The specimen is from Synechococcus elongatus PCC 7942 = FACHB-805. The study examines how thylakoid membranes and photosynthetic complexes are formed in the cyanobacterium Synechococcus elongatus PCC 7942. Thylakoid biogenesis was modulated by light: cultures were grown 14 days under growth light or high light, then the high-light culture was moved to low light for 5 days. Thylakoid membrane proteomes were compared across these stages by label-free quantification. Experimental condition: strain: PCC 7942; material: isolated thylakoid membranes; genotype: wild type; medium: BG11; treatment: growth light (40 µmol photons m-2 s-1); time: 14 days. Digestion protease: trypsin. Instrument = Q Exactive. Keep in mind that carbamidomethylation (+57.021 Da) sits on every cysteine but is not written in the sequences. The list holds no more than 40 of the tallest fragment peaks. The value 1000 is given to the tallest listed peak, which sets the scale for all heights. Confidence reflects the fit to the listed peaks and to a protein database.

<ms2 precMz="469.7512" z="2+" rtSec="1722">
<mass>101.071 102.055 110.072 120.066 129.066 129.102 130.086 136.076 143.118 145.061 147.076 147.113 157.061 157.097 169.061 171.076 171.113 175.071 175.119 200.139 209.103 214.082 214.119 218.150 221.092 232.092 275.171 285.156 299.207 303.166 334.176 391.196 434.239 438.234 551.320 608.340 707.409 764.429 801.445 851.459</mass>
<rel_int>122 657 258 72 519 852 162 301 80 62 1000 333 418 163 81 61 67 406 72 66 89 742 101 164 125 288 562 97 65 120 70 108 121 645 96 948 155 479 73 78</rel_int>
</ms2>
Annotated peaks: 147.113 y1 +K, 218.150 y2 +A, 275.171 y3 +G, 438.234 y4 +Y, 551.320 y5 +L, 608.340 y6 +G, 707.409 y7 +V, 764.429 y8 +G, 851.459 y9 +S, 175.071 b2 +SS, 232.092 b3 +G, 129.102 y1-H2O, 130.086 y1-NH3, 200.139 y2-H2O, 157.061 b2-H2O, 214.082 b3-H2O, 147.076 a2, 101.071 int GA-CO, 129.066 int GA, 143.118 int GL-CO, 145.061 int SG, 157.097 int GV, 171.113 int GL, 214.119 int GVG, 221.092 int YG, 334.176 int GLY, 391.196 int GLYG, 136.076 imm(Y)
Candidates:
1. SSGVGLYGAK | 99%
Mods: none | Formula: C41H67N11O14 | Monoisotopic mass: 937.4869 Da | Error: +1.0 ppm | Matched intensity: 84% | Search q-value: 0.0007 | Peptide ends: one end was not made by the enzyme | Order not fixed by the main ion series: none